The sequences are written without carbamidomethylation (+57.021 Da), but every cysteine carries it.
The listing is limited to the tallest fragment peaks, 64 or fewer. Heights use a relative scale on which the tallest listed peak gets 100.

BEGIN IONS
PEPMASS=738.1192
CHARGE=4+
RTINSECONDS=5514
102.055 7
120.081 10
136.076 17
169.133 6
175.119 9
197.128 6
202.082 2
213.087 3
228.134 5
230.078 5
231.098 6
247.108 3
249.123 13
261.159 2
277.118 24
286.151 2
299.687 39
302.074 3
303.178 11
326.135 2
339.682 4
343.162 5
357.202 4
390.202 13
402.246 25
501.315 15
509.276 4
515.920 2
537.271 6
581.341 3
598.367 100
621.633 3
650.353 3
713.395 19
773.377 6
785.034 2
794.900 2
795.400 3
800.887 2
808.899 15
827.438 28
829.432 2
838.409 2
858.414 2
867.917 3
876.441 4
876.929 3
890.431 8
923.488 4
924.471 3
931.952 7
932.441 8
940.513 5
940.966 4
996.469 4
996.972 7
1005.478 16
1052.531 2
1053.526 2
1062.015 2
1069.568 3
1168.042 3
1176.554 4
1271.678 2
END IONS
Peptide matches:
#1 FELFINKHELCNAYTELNDPVVQR | 0.99
Calculated mass: 2948.4491 Da
Precursor error: -0.5 ppm
Explained intensity: 91%
Bond coverage: 17 of 23
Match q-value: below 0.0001
Precursor neutral mass: 2948.448 Da
Stretches of unproven order: F1-E2, N6-L10, C11-N12
Assignments: {"598.367": "y5", "299.687": "y5(2+)", "827.438": "y7", "402.246": "y3", "277.118": "b2", "713.395": "y6", "136.076": "immonium Y", "1005.478": "b16(2+)", "808.899": "b13(2+)", "501.315": "y4", "249.123": "a2", "390.202": "b3", "303.178": "y2", "120.081": "immonium F", "175.119": "y1", "890.431": "b14(2+)", "932.441": "b15-17(2+)", "931.952": "b15-18(2+)", "996.972": "b16-18(2+)+i", "102.055": "immonium E", "197.128": "int. PV", "537.271": "b4", "773.377": "b12(2+)", "231.098": "int. TE", "169.133": "int. PV-28", "343.162": "int. LND", "230.078": "int. ND", "228.134": "int. IN", "940.513": "y8", "996.469": "b16-18(2+)", "1176.554": "b19(2+)", "509.276": "a4", "923.488": "y8-17", "357.202": "y6(2+)", "1168.042": "b19-17(2+)", "650.353": "b5", "213.087": "int. DP", "581.341": "y5-17", "1069.568": "y9", "202.082": "int. ND-28", "1053.526": "y9-17+i", "1062.015": "b17(2+)", "1271.678": "b10", "286.151": "y2-17", "261.159": "int. LF", "1052.531": "y9-17", "515.920": "b12(3+)"}

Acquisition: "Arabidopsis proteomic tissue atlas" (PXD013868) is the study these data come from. Species sampled: Arabidopsis thaliana. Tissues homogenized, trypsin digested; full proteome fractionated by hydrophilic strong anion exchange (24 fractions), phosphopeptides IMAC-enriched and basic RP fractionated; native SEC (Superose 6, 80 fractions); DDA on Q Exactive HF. Sample details: strain: Columbia-0; genotype: wild type. Proteins were proteolysed with trypsin. Recorded with HCD fragmentation (instrument: Q Exactive HF).